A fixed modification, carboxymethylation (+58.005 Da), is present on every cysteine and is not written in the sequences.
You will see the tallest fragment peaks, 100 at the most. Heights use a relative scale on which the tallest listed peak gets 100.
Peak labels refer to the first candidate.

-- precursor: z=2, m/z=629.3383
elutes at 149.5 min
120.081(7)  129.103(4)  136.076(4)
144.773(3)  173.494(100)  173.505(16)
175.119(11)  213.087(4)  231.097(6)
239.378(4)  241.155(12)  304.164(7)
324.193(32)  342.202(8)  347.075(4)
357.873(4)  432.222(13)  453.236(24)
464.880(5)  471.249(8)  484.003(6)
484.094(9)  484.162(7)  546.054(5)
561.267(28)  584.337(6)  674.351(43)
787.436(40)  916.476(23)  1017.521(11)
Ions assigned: 175.12 = y1, 213.09 = internal-TE-H2O, 231.10 = internal-TE, 241.16 = b2, 304.16 = y2, 324.19 = b3-H2O, 342.20 = b3, 432.22 = y3, 453.24 = b4-H2O, 471.25 = b4, 561.27 = y4, 584.34 = b5, 674.35 = y5, 787.44 = y6, 916.48 = y7, 1017.52 = y8
Candidate: (+27.99)-VLTELLEQER
P(correct): 0.90
Monoisotopic mass: 1256.6612 Da | Error: +0.6 ppm | Explained intensity: 61% | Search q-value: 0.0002 | Protein: Treacle protein (TCOF1, Q13428) | Position in protein: 1318-1327 | Measured neutral mass: 1256.662 Da | Order taken from the database: V1-L2

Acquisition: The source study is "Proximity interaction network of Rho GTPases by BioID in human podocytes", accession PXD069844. Source species: Homo sapiens. Experimental condition: material: immortalized podocytes, streptavidin pulldown; treatment: BioID bait Cdc42; genotype: wild type. The protein sample was treated with trypsin for digestion. The instrument was Orbitrap Fusion.